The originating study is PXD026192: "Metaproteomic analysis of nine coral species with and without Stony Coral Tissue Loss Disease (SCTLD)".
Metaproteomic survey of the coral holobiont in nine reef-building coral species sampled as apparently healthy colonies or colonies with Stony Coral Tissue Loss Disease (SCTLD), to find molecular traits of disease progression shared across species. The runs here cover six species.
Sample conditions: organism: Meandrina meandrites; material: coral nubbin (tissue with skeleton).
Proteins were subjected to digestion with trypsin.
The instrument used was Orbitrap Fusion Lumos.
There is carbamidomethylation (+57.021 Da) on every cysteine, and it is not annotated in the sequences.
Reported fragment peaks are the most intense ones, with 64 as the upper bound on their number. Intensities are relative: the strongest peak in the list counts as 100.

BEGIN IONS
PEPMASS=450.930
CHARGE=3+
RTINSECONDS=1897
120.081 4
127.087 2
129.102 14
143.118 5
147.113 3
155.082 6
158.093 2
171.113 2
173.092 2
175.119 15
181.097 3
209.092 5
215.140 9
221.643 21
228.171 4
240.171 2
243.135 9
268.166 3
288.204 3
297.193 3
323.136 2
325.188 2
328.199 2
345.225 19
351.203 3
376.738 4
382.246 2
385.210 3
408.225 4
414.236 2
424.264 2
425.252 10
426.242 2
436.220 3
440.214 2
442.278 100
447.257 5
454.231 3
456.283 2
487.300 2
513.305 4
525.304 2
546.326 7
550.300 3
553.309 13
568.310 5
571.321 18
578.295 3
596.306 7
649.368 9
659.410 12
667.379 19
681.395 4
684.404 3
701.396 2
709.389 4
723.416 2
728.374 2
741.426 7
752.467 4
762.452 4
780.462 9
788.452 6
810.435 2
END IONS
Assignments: none
Peptide call: no reliable match
Neutral mass: 1349.768 Da